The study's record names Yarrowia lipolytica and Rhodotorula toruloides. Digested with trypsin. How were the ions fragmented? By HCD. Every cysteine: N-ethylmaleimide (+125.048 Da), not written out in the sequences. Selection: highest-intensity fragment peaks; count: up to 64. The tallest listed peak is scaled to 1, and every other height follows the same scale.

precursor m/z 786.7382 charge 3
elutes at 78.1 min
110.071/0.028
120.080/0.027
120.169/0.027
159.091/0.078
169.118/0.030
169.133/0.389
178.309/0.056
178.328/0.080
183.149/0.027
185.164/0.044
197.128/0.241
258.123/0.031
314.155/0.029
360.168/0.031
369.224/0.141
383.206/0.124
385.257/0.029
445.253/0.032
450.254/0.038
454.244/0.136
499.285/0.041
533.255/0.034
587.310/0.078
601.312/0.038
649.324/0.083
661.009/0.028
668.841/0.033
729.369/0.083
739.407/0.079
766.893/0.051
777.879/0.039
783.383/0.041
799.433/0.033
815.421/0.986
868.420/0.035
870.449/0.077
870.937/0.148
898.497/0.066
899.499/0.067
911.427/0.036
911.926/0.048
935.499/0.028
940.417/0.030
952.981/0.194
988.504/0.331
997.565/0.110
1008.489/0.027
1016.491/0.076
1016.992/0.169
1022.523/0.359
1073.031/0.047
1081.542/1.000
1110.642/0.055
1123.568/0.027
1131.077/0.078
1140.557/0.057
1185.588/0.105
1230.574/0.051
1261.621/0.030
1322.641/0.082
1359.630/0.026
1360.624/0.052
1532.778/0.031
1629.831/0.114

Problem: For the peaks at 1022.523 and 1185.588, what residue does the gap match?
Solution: The gap equals 163.065 and corresponds to tyrosine (Y), which has a residue mass of 163.063.

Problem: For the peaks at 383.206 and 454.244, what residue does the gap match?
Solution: A residue mass of 71.037, that of alanine (A), matches the observed gap of 71.038.

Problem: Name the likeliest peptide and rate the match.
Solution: PVWAFQPPIHYPADQIEPPR
ID confidence: 0.99

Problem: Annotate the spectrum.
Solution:
ion	m/z
immonium H	110.071
immonium F	120.080
immonium W	159.091
a2	169.133
b2	197.128
internal WA	258.123
y3	369.224
b3	383.206
internal PPIH	445.253
b4	454.244
b10++	587.310
b5	601.312
b11++	668.841
b6	729.369
y6	739.407
y13++	766.893
y14++	815.421
y15-H2O++	870.449
y15-NH3++	870.937
y16++	952.981
y17++	988.504
y9	1022.523
y18-NH3++	1073.031
y18++	1081.542
y19++	1131.077
y10	1185.588
y11	1322.641
y13	1532.778
y14	1629.831

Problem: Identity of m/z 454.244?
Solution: Assignment for m/z 454.244: b4, i.e. the first 4 residues (PVWA), charge 1+.

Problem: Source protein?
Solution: BY PROTMAP: gi|472584522|gb|EMS22108.1| thiamin pyrophosphokinase-related protein [Rhodosporidium toruloides NP11] gi|647399371|emb|CDR43997.1| RHTO0S08e09120g1_1 [Rhodosporidium toruloides] (FGENESH: predicted gene_5.620, A0A0K3CBT5, Rhodotorula toruloides), residues 211 to 230 (not unique: other genes encoding it, 1).

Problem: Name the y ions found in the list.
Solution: y3, y6, y9, y10, y11, y13, y14, y16, y17, y18 and y19.